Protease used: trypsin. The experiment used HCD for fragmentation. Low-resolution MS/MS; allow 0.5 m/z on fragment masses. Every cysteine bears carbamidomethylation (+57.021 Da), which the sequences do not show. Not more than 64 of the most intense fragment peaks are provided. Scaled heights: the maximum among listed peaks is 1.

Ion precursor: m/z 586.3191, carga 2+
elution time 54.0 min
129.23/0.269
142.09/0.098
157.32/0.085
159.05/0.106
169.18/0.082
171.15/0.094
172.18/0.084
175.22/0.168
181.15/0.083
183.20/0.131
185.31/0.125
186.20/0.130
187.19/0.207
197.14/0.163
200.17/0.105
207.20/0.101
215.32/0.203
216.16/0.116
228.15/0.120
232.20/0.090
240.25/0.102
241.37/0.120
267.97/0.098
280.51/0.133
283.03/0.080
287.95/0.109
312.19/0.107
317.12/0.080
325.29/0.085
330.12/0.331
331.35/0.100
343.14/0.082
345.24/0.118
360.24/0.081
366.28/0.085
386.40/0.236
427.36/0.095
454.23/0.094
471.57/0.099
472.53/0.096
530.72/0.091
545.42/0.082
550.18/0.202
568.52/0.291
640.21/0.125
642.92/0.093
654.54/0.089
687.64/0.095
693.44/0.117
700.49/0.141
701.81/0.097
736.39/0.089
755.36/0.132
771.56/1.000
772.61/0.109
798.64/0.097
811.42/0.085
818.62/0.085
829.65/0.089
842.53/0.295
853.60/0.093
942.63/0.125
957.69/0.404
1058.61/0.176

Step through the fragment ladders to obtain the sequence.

At charge 2+, a precursor m/z of 586.3191 gives a neutral mass of 1170.624 Da.

y-ion ladder, read starting at the C-terminus, from H2O plus a proton (19.018):
y1 175.22: +156.20 = R
y2 232.20: +56.98 = G
y3 345.24: +113.04 = L/I
y5 545.42: +200.18 = maybe A + E, or L/I + S, or T + V; order not shown
y7 771.56: +226.14 = maybe E + P, or L/I + L/I; order not shown
y8 842.53: +70.97 = A
y9 957.69: +115.16 = D
y10 1058.61: +100.92 = T
Last y ion to whole peptide (MH+): 113.02 = L/I

b ladder, read from the N-terminal end, beginning with a proton (1.007):
b2 215.32: +214.31 = maybe D + V, or L/I + T; order not shown
b3 330.12: +114.80 = D

Result: LTDA(226.14 Da)(200.18 Da)LGR, incomplete where a mass is shown. L stands for leucine or isoleucine, which have the same mass.

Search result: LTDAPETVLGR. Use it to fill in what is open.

226.14 Da is PE, whose residues add up to 226.095.
200.18 Da is TV, whose residues add up to 200.116.
Peptide mass: 1170.624 Da (calculated).

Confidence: near certain
Labelled peaks: 175.22 -> y1; 187.19 -> a2; 197.14 -> b2-18; 215.32 -> b2; 232.20 -> y2; 312.19 -> b3-18; 330.12 -> b3; 345.24 -> y3; 386.40 -> y7^2+; 427.36 -> y4-17; 545.42 -> y5; 771.56 -> y7; 772.61 -> y7 iso1; 842.53 -> y8; 957.69 -> y9; 1058.61 -> y10